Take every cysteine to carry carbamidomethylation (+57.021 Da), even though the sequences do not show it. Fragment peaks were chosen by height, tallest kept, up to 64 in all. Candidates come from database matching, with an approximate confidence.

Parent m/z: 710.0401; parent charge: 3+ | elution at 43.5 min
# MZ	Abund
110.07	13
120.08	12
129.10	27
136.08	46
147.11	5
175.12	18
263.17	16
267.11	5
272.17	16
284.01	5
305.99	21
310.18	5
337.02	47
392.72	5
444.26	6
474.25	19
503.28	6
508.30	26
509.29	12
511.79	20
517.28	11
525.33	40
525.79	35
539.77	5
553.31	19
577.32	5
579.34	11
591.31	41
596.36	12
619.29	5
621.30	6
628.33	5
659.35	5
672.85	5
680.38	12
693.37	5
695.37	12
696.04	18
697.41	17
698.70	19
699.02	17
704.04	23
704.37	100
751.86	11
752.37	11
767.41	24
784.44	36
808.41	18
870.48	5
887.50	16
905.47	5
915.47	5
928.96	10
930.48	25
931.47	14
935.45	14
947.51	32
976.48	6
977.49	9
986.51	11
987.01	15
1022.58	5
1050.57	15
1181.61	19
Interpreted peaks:
m/z 175.12: y1 +R
m/z 272.17: y2 +P
m/z 525.33: y4 +PR
m/z 263.17: y4^2
m/z 596.36: y5 +A
m/z 697.41: y6 +T
m/z 784.44: y7 +S
m/z 392.72: y7^2
m/z 947.51: y8 +Y
m/z 474.25: y8^2
m/z 539.77: y9^2 +M
m/z 621.30: y10^2 +Y
m/z 751.86: y12^2 +FN
m/z 808.41: y13^2 +L
m/z 887.50: b7
m/z 444.26: b7^2
m/z 1050.57: b8 +Y
m/z 525.79: b8^2
m/z 1181.61: b9 +M
m/z 591.31: b9^2
m/z 672.85: b10^2 +Y
m/z 977.49: b16^2
m/z 508.30: y4-NH3
m/z 579.34: y5-NH3
m/z 680.38: y6-NH3
m/z 767.41: y7-NH3
m/z 930.48: y8-NH3
m/z 935.45: y15-NH3^2
m/z 870.48: b7-NH3
m/z 517.28: b8-NH3^2
m/z 1022.58: a8
m/z 704.04: precursor-H2O^3
m/z 704.37: precursor-NH3^3
m/z 120.08: Imm-F
m/z 136.08: Imm-Y
Interpretation: KIDRLFNYMYSTAPRPR
Probability correct: 0.99
Modified residues: none
Elemental formula: C96H150N28O25S
Calculated monoisotopic mass: 2127.1048 Da
Share of listed intensity explained: 67%
Bonds covered: 11 of 16
Species: Homo sapiens
Order not fixed by the main ion series: K1-R4, F6-N7, P14-R15

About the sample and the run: The sample was obtained from Homo sapiens. Proteins were cut into peptides with trypsin. Spectra were acquired by HCD fragmentation.